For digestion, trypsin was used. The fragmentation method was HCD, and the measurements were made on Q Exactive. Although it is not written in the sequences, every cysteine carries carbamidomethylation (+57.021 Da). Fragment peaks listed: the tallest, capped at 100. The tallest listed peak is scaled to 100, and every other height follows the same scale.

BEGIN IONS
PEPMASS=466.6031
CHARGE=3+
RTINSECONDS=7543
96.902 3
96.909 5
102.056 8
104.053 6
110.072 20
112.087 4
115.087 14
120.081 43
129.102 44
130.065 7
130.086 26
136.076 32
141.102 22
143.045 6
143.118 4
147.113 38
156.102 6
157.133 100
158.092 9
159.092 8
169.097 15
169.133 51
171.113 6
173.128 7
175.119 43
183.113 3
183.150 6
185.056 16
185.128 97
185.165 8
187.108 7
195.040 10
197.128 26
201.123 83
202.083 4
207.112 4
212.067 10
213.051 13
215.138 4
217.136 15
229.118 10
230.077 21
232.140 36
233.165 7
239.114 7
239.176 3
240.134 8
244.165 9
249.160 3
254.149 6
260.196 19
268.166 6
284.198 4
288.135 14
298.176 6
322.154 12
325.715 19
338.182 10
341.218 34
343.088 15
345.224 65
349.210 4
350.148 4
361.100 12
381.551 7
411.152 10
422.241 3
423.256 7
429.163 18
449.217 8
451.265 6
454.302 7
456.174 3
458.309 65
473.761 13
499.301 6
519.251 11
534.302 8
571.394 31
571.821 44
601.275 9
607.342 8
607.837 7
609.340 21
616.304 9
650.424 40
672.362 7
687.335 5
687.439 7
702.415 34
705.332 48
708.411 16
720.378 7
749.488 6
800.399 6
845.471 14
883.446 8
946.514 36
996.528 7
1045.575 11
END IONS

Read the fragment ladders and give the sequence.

With m/z 466.6031 and charge 3+, the precursor has a neutral mass of 1396.787 Da.

The y ladder begins at 19.018 (water plus a proton) and is read from the C-terminus:
y1 147.113: +128.095 = K
y2 260.196: +113.083 = L/I
y3 423.256: +163.060 = Y
y4 609.340: +186.084 = W
y5 708.411: +99.071 = V
y6 845.471: +137.060 = H
y7 946.514: +101.043 = T
y8 1045.575: +99.061 = V
From the last y ion to the intact peptide (MH+): 352.22 = an unassigned stretch

Reading, N- to C-terminus: [352.22 Da]VTHVWYLK (unresolved stretches are given as masses). I and L are not distinguished.

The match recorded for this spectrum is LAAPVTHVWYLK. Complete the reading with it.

LAAP accounts for the 352.22 gap (calc. 352.211).
The whole peptide comes to 1396.787 Da, against 1396.787 measured.

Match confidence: very high
Peak annotations:
147.113 y1
260.196 y2
423.256 y3
609.340 y4
708.411 y5
845.471 y6
946.514 y7
473.761 y7++
1045.575 y8
571.821 y9++
381.551 y9+++
607.342 y10++
185.128 b2
129.102 y1-H2O
130.086 y1-NH3
157.133 a2
240.134 int. AAP
268.166 int. APV
298.176 int. PVT
338.182 int. VTH
449.217 int. VWY
534.302 int. PVTHV
720.378 int. PVTHVW
110.072 H immonium
136.076 Y immonium
159.092 W immonium